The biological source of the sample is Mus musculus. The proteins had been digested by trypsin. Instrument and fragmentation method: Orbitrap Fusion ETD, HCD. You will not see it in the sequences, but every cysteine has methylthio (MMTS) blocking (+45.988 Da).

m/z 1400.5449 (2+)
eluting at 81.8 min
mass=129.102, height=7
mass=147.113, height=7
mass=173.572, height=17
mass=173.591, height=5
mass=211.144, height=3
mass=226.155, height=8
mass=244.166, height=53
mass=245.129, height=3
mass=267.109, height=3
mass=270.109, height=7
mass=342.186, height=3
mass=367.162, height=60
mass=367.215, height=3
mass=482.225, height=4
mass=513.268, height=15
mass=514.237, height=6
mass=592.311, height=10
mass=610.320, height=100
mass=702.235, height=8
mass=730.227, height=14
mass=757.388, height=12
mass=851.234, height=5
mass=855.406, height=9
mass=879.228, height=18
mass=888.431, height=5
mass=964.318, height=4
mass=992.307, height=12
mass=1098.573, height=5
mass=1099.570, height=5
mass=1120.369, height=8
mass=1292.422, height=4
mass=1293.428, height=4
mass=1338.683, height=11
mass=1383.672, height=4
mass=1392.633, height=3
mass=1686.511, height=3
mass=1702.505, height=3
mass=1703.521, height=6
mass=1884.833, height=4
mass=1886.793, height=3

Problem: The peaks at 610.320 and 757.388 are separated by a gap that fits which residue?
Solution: A gap of 147.068 fits phenylalanine (F), residue mass 147.068.

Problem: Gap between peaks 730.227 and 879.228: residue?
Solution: The peaks are 149.001 apart, matching cysteine (C) with methylthio (MMTS) blocking with residue mass 148.997.

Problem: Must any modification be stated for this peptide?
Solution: No, nothing to report.

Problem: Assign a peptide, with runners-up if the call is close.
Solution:
1) AQCDEHCIQGDNCFPIMFPPGDPK - confident

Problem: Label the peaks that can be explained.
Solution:
ion	m/z
y6	610.320
int. PPGD	367.162
y2	244.166
b7	879.228
y5	513.268
b6	730.227
b8	992.307
y7	757.388
y6-H2O	592.311
b9	1120.369
a6	702.235
y2-H2O	226.155
y1	147.113
int. PGD	270.109
y1-H2O	129.102
a7	851.234
y10 M+1	1099.570
y8	888.431
y10	1098.573
b11 M+1	1293.428
b11	1292.422
a8	964.318
int. PIM	342.186
int. PI	211.144
int. FP	245.129
int. EH	267.109

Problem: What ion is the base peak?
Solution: At m/z 610.320 the ion is y6, which denotes the last 6 residues (PPGDPK), charge 1+.